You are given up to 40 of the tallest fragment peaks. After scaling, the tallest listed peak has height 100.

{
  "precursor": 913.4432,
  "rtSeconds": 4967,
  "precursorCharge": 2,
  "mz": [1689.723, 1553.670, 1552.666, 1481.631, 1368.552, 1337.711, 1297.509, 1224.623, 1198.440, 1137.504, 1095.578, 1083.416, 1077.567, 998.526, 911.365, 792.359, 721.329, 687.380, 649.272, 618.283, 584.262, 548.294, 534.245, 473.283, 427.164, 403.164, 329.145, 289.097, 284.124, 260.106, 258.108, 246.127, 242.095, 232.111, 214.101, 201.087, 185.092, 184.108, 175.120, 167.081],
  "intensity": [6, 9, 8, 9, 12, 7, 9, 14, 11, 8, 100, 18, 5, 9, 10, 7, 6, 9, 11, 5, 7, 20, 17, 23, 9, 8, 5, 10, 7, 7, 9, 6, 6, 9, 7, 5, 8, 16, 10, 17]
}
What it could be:
  AEGAC(cam)LEPPVDVDGVAAR (confidence 0.99)
Mass error: +2.3 ppm
Intensity explained: 49%
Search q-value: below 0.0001
From protein: Uncharacterized protein (SPO3511, Q5LMQ2)
Residues: 282-299
Observed mass: 1824.872 Da
Residues whose order the peaks leave open: A1-E2, P9-D11, V12-D13, G14-A17
Labelled peaks: y1 = 175.120 | y5 = 473.283 | y7 = 687.380 | y10 = 998.526 | y11 = 1095.578 | y11 2+ = 548.294 | y12 = 1224.623 | y13 = 1337.711 | b2 = 201.087 | b3 = 258.108 | b4 = 329.145 | y11-H2O = 1077.567 | internal-GAC(cam) = 289.097 | internal-C(cam)LE = 403.164
Likely co-fragmented peptide: QMTTPADSNVHALAVDGDFDDC(cam)QAR, 3+, precursor 912.07. Ions: b2 = 260.106 | y4 = 534.245 | y5 = 649.272 | y7 = 911.365 | y9 = 1083.416 | y10 = 1198.440 | y11 = 1297.509 | y12 = 1368.552 | y13 = 1481.631 | y14 = 1552.666 | y15 = 1689.723

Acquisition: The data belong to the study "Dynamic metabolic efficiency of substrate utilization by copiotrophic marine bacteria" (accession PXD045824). Species in the dataset: Alteromonas macleodii and Ruegeria pomeroyi DSS-3. Sample details: strain: DSS-3; material: cells; medium: glucose + acetate. enzyme=trypsin. MS/MS acquired on Orbitrap Fusion.